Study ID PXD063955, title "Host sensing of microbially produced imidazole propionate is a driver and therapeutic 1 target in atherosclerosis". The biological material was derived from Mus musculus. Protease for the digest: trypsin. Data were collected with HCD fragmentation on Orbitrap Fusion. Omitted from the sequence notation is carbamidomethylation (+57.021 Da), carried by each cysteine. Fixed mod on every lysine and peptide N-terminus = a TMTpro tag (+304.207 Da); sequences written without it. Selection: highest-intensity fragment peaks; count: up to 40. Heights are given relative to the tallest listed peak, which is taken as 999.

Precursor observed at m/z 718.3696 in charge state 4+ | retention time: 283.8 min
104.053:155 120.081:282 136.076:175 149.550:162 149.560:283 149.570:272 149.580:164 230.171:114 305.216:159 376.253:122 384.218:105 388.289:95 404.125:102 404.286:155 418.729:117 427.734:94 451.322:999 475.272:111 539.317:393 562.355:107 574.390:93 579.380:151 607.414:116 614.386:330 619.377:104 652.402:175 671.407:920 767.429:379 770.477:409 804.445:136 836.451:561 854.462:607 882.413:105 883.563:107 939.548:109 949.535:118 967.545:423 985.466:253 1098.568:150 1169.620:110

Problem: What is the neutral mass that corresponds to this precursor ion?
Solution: Result 2869.449 Da; calc: (m/z − 1.00728) × 4.

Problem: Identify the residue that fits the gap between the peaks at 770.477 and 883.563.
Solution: They sit 113.086 apart, and that matches leucine or isoleucine (L/I) (residue mass 113.084).

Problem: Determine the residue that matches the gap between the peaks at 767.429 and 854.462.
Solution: Peak-to-peak difference 87.033; matches serine (S), residue mass 87.032.

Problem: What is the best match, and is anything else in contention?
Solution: {"AYIDSLMADGTCQDAAIVGYK": "99%"}

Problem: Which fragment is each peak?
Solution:
m/z 104.053: imm. M
m/z 136.076: imm. Y
m/z 305.216: whole tag
m/z 376.253: b1
m/z 404.125: internal-CQD
m/z 451.322: y1
m/z 539.317: b2
m/z 614.386: y2
m/z 652.402: b3
m/z 671.407: y3
m/z 767.429: b4
m/z 770.477: y4
m/z 836.451: b5-18
m/z 854.462: b5
m/z 883.563: y5
m/z 939.548: a6
m/z 949.535: b6-18
m/z 967.545: b6
m/z 1169.620: b8

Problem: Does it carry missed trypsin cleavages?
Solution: Count: 0.

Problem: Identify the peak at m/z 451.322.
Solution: m/z 451.322 represents y1, namely the last residue (K), charge 1+.

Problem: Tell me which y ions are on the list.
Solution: y1, y2, y3, y4 and y5.

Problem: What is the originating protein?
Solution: Profilin-1 (Pfn1, P62962), residues 6 to 26.